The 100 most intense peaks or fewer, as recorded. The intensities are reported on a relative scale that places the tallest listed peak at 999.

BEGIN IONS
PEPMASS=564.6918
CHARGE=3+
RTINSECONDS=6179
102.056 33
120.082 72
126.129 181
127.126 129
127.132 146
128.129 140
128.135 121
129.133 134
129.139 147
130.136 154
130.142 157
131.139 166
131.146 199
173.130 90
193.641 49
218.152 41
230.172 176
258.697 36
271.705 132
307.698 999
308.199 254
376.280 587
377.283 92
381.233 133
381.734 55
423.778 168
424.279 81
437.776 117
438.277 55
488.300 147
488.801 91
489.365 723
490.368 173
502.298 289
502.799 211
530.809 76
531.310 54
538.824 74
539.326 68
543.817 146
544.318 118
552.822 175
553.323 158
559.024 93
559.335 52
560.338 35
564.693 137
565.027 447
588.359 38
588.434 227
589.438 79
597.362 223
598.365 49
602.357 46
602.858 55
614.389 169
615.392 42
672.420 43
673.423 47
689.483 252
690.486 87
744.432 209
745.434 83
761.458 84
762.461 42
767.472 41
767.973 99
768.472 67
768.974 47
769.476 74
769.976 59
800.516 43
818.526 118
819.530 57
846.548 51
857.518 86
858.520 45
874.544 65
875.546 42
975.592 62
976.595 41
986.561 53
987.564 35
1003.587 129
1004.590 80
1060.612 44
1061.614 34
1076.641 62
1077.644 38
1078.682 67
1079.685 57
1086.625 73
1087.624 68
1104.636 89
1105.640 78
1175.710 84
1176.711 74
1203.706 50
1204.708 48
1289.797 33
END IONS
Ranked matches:
1) [+229.1629]-RLDFLETVIK[+229.1629], probability 0.99
PTMs: a TMT 6/10/11-plex tag on the N-terminus and a TMT 6/10/11-plex tag on K10
Molecular formula: C73[13C]8H136N16[15N]2O20
Precursor mass error: +8.8 ppm
Explained intensity: 81%
Backbone bonds with an ion: 9 of 9
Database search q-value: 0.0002
Protein: Ribosomal RNA small subunit methyltransferase G (rsmG, Q24MA0)
Stretches of unproven order: none
Fragment matches: 376.280: y1 +K[+229.1629]; 489.365: y2 +I; 588.434: y3 +V; 689.483: y4 +T; 818.526: y5 +E; 1078.682: y7 +FL; 597.362: y8^2 +D; 193.641: b1^2 +[+229.1629]-R; 614.389: b3 +LD; 307.698: b3^2; 761.458: b4 +F; 381.233: b4^2; 874.544: b5 +L; 437.776: b5^2; 1003.587: b6 +E; 502.298: b6^2; 1104.636: b7 +T; 552.822: b7^2; 1203.706: b8 +V; 602.357: b8^2; 800.516: y5-H2O; 1175.710: y8-H2O; 588.359: y8-H2O^2; 744.432: b4-NH3; 857.518: b5-NH3; 986.561: b6-NH3; 1086.625: b7-H2O; 543.817: b7-H2O^2; 846.548: a5; 975.592: a6; 1076.641: a7; 564.693: prec^3; 102.056: E immonium; 120.082: F immonium; 230.172: cleaved tag; 126.129: reporter; 127.126: reporter; 127.132: reporter; 128.129: reporter; 128.135: reporter; 129.133: reporter; 129.139: reporter; 130.136: reporter; 130.142: reporter; 131.139: reporter; 131.146: reporter; 308.199: b3^2 13C; 377.283: y1 13C; 381.734: b4^2 13C; 438.277: b5^2 13C; 490.368: y2 13C; 502.799: b6^2 13C; 544.318: b7-H2O^2 13C; 553.323: b7^2 13C; 589.438: y3 13C; 602.858: b8^2 13C; 615.392: b3 13C; 690.486: y4 13C; 745.434: b4-NH3 13C; 762.461: b4 13C; 819.530: y5 13C; 858.520: b5-NH3 13C; 875.546: b5 13C; 976.595: a6 13C; 987.564: b6-NH3 13C; 1004.590: b6 13C; 1077.644: a7 13C; 1079.685: y7 13C; 1087.624: b7-H2O 13C; 1105.640: b7 13C; 1176.711: y8-H2O 13C; 1204.708: b8 13C

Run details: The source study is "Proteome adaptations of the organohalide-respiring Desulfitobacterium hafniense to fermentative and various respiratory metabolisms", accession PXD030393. The sample originates from Desulfitobacterium hafniense DCB-2. Experimental condition: strain: DCB-2; material: cells; extract: OFF-Gel peptide fraction; fraction: 07. The peptides come from proteins digested with trypsin. Acquisition: HCD on Orbitrap Fusion Lumos.